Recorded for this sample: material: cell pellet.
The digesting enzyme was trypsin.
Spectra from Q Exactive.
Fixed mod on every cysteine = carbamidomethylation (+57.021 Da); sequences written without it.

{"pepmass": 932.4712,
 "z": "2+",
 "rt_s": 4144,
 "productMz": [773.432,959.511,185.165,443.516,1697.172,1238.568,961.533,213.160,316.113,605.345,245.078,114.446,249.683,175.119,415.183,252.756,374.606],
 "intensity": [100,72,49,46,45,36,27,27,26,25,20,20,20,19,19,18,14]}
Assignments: 175.119 y1, 605.345 y5, 773.432 y7, 959.511 y8, 213.160 b2, 185.165 a2, 245.078 int DE, 316.113 int ADE, 415.183 int VADE
Peptide call: LVADEVYDWPAPVSFR (prob. 0.90)
PTMs: none; Elemental formula: C88H126N20O25; Monoisotopic mass: 1862.9203 Da; Intensity explained: 61%; Backbone bonds with an ion: 5 of 15; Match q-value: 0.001; Observed mass: 1862.928 Da; Order not fixed by the main ion series: L1-V2, A3-D8, P10-A11, P12-F15